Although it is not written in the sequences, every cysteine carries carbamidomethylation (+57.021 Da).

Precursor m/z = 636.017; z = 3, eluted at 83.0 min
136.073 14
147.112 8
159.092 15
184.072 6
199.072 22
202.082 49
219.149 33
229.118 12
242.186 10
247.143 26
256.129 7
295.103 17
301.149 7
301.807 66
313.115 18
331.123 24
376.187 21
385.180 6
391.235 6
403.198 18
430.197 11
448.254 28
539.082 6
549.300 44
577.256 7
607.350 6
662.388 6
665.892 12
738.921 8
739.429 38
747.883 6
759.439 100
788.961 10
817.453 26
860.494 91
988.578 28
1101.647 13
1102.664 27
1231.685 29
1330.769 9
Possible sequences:
#1 (+42.01)-SSNVFVELKTPITGPFK - 99%
Chemical formula: C89H140N20O26; Intensity explained: 69%; Backbone bonds with an ion: 12 of 16; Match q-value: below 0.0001; Protein match: Aldehyde dehydrogenase (SMACR_08869, A0A8S8ZEQ2); Protein positions: 2-18; Measured neutral mass: 1905.029 Da; Stretches of unproven order: S1-N3, V6-E7, P15-F16
Fragment ions: y_1 (147.112), int SN-H2O (184.072), b_2-H2O (199.072), int SN (202.082), int VF-CO (219.149), int VE (229.118), int LK (242.186), int VF (247.143), int TGP (256.129), int SNV (301.149), b_3-H2O (313.115), b_3 (331.123), int FVE (376.187), y_3 (391.235), int TGPF (403.198), b_4 (430.197), y_4 (448.254), y_5 (549.300), b_5 (577.256), y_11-NH3^2+ (607.350), y_6 (662.388), y_13^2+ (738.921), y_7 (759.439), y_8 (860.494), y_9 (988.578), y_10 (1101.647)

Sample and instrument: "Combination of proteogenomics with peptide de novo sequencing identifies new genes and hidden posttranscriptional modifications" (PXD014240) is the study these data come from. Organism: Sordaria macrospora. The sample: strain: R19027 (wild type); genotype: wild type; genome: PRJNA391581; material: mycelium; time: 7 days; medium: BMM liquid medium; method: trypsin digestion, pH 8. The peptides come from proteins digested with trypsin.